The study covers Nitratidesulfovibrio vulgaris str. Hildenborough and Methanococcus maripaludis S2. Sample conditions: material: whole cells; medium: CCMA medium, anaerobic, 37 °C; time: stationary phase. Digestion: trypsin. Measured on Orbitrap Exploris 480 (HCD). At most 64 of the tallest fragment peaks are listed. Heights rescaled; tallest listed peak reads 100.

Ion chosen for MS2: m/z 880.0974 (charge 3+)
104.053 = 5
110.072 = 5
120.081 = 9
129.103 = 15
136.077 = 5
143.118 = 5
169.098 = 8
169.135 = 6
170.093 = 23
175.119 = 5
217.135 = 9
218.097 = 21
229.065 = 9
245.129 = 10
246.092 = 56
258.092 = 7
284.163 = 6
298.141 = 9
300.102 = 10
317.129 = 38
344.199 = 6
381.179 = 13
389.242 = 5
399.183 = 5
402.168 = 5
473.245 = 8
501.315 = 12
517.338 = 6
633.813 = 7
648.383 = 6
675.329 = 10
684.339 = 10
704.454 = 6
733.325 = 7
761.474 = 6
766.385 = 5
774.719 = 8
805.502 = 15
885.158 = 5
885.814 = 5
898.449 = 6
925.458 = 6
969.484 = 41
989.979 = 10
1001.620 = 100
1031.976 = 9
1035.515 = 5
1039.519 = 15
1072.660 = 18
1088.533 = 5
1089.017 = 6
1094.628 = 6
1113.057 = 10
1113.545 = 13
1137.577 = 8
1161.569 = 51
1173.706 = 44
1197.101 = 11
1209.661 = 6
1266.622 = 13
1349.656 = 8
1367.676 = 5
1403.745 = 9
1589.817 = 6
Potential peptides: {"NMAPFVEMEWGHDAYVLMKEIK": 0.99}
Chemical formula: C120H180N28O33S3 | Calculated monoisotopic mass: 2637.2430 Da | Precursor error: +10.4 ppm | Bond coverage: 13 of 21 | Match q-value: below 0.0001 | From protein: D-lactate dehydrogenase (cytochrome) (DVU_0253, Q72FG1) | Species: Nitratidesulfovibrio vulgaris
Peaks accounted for:
104.053 = 5 <immonium M>
110.072 = 5 <immonium H>
120.081 = 9 <immonium F>
129.103 = 15 <y1-H2O>
136.077 = 5 <immonium Y>
143.118 = 5 <?>
169.098 = 8 <?>
169.135 = 6 <?>
170.093 = 23 <?>
175.119 = 5 <?>
217.135 = 9 <?>
218.097 = 21 <a2>
229.065 = 9 <b2-NH3>
245.129 = 10 <?>
246.092 = 56 <b2>
258.092 = 7 <?>
284.163 = 6 <?>
298.141 = 9 <?>
300.102 = 10 <b3-NH3>
317.129 = 38 <b3>
344.199 = 6 <internal-PFV>
381.179 = 13 <?>
389.242 = 5 <y3>
399.183 = 5 <?>
402.168 = 5 <?>
473.245 = 8 <internal-PFVE>
501.315 = 12 <?>
517.338 = 6 <y4>
633.813 = 7 <?>
648.383 = 6 <y5>
675.329 = 10 <?>
684.339 = 10 <?>
704.454 = 6 <?>
733.325 = 7 <internal-PFVEME>
761.474 = 6 <?>
766.385 = 5 <?>
774.719 = 8 <y19(3+)>
805.502 = 15 <?>
885.158 = 5 <?>
885.814 = 5 <?>
898.449 = 6 <?>
925.458 = 6 <y15(2+)>
969.484 = 41 <?>
989.979 = 10 <y16(2+)>
1001.620 = 100 <?>
1031.976 = 9 <?>
1035.515 = 5 <?>
1039.519 = 15 <y17(2+)>
1072.660 = 18 <?>
1088.533 = 5 <?>
1089.017 = 6 <?>
1094.628 = 6 <y9>
1113.057 = 10 <y18(2+)>
1113.545 = 13 <?>
1137.577 = 8 <?>
1161.569 = 51 <y19(2+)>
1173.706 = 44 <?>
1197.101 = 11 <y20(2+)>
1209.661 = 6 <y10>
1266.622 = 13 <?>
1349.656 = 8 <?>
1367.676 = 5 <?>
1403.745 = 9 <y12>
1589.817 = 6 <y13>